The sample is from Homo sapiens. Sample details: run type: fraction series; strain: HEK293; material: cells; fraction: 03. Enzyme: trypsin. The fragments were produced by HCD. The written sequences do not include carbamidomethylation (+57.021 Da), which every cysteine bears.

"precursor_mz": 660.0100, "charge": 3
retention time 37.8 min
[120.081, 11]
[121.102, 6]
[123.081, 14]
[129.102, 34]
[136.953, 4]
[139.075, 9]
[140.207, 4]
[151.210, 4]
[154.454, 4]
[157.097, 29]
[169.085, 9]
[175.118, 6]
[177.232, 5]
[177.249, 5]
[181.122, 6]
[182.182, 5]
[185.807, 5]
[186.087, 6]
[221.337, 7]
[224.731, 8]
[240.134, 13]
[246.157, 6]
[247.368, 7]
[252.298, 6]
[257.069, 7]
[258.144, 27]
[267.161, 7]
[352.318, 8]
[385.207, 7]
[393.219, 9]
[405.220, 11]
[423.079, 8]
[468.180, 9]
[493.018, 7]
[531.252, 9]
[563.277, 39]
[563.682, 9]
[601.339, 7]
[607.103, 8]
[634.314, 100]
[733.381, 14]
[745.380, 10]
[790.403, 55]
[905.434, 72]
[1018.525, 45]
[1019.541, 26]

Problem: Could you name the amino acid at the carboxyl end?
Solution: R (arginine).

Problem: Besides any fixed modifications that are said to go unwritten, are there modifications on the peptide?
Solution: Yep: carbamylation on the N-terminus.

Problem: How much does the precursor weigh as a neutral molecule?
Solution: Taking the proton mass 1.00728 off the m/z and then multiplying by 3 gives 1977.008 Da.

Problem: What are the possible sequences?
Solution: [Carbamyl]-LTFSGLLNALDGVASTEAR (99%)

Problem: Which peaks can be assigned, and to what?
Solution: imm(F) (120.081), a1 (129.102), b1 (157.097), y1 (175.118), int NA (186.087), b2-H2O (240.134), y2 (246.157), b2 (258.144), int LDGV (385.207), b5-H2O (531.252), y5 (563.277), y6 (634.314), y7 (733.381), y8 (790.403), y9 (905.434), y10 (1018.525)

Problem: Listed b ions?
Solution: b1 and b2.

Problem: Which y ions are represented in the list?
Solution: y1, y2, y5, y6, y7, y8, y9 and y10.